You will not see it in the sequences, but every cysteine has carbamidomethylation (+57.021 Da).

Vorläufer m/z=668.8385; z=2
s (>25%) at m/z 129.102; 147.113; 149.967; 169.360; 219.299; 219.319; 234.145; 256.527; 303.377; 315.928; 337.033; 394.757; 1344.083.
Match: not identified
Precursor neutral mass: 1335.662 Da

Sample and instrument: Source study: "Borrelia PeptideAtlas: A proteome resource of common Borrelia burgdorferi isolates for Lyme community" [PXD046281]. Sampled organism(s): Borreliella burgdorferi. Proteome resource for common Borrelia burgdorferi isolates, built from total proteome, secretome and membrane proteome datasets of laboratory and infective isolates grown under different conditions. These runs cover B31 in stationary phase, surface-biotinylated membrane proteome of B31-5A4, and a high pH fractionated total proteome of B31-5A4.